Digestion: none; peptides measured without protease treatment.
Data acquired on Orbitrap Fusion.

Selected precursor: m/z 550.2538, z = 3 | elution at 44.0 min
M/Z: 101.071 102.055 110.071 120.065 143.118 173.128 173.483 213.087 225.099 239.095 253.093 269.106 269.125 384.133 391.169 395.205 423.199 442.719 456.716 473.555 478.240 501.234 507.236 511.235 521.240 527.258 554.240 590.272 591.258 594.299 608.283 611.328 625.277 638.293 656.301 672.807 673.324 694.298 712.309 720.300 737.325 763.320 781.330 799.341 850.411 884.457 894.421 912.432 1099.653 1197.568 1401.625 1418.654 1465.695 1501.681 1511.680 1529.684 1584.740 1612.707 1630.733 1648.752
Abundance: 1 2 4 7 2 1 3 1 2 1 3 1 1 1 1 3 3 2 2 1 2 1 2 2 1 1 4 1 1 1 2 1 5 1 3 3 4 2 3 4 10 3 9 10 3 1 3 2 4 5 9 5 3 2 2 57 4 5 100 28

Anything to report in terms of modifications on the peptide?
Yes, this peptide carries oxidation on M12.

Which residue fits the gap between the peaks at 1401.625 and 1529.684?
The gap is 128.059, which matches glutamine (Q), residue mass 128.059.

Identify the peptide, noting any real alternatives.
  GLDHMASSIERM(+15.99)GQT: 99%

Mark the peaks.
* 120.065 = y1 +T
* 608.283 = y5
* 737.325 = y6 +E
* 850.411 = y7 +I
* 423.199 = b4
* 554.240 = b5 +M
* 625.277 = b6 +A
* 712.309 = b7 +S
* 799.341 = b8 +S
* 912.432 = b9 +I
* 456.716 = b9^2
* 521.240 = b10^2 +E
* 1197.568 = b11 +R
* 672.807 = b12^2 +M(+15.99)
* 1401.625 = b13 +G
* 1529.684 = b14 +Q
* 102.055 = y1-H2O
* 590.272 = y5-H2O
* 591.258 = y5-NH3
* 673.324 = y6-CH4SO
* 720.300 = y6-NH3
* 694.298 = b7-H2O
* 781.330 = b8-H2O
* 391.169 = b8-H2O^2
* 894.421 = b9-H2O
* 1465.695 = b14-CH4SO
* 1511.680 = b14-H2O
* 143.118 = a2
* 395.205 = a4
* 1501.681 = a14
* 1648.752 = prec
* 225.099 = int. DH-CO
* 253.093 = int. DH
* 269.106 = int. HM
* 384.133 = int. DHM
* 101.071 = immonium Q
* 110.071 = immonium H

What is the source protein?
Heterogeneous nuclear ribonucleoprotein M (HNRNPM, P52272), residues 461 to 475.

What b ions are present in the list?
b4, b5, b6, b7, b8, b9, b10, b11, b12, b13 and b14.

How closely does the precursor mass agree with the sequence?
The theoretical value, m/z 550.2521, yields a relative error of +3.1 ppm.